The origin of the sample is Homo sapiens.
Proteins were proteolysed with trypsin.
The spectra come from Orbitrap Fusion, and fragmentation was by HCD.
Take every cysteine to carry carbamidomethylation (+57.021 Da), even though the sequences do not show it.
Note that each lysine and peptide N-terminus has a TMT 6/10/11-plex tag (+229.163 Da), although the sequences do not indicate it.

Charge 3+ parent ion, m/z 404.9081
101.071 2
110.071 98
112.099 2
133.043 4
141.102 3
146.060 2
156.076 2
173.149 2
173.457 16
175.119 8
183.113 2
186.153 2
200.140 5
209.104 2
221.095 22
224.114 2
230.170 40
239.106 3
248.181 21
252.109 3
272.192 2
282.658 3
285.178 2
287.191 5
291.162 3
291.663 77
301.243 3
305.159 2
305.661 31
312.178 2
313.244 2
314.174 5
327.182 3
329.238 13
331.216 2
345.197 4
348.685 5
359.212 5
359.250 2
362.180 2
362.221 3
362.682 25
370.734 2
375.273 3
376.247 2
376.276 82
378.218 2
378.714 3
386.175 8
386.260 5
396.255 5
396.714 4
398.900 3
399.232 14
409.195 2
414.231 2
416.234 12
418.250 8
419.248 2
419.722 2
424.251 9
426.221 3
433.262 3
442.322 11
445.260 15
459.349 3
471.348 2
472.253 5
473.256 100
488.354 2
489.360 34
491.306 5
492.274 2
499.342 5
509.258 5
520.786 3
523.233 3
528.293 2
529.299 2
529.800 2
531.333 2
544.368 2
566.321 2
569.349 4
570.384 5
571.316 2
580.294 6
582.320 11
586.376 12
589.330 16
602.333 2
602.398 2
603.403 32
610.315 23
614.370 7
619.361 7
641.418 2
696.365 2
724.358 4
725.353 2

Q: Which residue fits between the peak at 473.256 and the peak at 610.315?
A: That is a gap of 137.059, so it matches histidine (H) (residue mass 137.059).

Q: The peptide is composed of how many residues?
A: The peptide is 7 residues long.

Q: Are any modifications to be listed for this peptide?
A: No, none to report.

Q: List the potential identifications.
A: EGGHNIK
Certainty: 0.99

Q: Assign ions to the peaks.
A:
473.256  b3
110.071  imm H
376.276  y1
230.170  tag ion
489.360  y2
603.403  y3
305.661  b4++
362.682  b5++
610.315  b4
445.260  a3
399.232  parent-NH3+++
416.234  b2
586.376  y3-NH3
582.320  a4
359.212  b1
724.358  b5
362.221  y4-NH3++
252.109  internal HN
359.250  y1-NH3
471.348  y2-H2O
224.114  internal HN-CO
370.734  y4++
696.365  a5
331.216  a1